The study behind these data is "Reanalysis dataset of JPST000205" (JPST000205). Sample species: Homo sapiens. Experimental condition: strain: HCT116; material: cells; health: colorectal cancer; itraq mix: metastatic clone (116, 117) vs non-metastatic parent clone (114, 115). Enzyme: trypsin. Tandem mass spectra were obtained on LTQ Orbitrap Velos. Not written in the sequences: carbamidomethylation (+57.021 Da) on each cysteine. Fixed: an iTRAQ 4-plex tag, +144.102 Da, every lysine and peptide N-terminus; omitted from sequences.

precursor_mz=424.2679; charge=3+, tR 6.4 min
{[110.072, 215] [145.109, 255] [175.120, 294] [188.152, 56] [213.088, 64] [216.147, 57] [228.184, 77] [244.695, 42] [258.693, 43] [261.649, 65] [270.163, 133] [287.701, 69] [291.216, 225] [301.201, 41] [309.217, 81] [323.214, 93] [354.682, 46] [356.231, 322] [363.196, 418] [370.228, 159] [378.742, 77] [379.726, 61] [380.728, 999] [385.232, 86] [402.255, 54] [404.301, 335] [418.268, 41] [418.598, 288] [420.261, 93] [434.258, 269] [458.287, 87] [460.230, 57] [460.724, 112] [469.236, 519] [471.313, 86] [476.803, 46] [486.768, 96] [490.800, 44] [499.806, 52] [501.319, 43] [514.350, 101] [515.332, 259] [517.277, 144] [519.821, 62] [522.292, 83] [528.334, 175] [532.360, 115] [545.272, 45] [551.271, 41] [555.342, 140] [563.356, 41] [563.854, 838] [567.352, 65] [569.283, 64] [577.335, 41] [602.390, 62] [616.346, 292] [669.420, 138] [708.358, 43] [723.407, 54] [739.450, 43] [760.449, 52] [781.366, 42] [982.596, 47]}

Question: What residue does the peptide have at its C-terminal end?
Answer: Lysine, K.

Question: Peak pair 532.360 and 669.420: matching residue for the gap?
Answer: Peak-to-peak difference 137.060; matches histidine (H), residue mass 137.059.

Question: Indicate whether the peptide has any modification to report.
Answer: The answer is no.

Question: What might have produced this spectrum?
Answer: {"ANKHQIK": "99%"}

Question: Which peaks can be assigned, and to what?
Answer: 110.072 = immonium H | 145.109 = tag ion | 188.152 = a1 | 216.147 = b1 | 291.216 = y1 | 370.228 = b4++ | 404.301 = y2 | 418.268 = precursor-H2O+++ | 418.598 = precursor-NH3+++ | 434.258 = b5++ | 471.313 = y5++ | 490.800 = b6++ | 514.350 = y3-H2O | 515.332 = y3-NH3 | 519.821 = y6-NH3++ | 528.334 = y6++ | 532.360 = y3 | 602.390 = b3 | 669.420 = y4 | 739.450 = b4

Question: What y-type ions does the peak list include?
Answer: y1, y2, y3, y4, y5 and y6.

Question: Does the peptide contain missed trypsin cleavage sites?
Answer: Uncut after K3; total 1.

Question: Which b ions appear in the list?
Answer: b1, b3, b4, b5 and b6.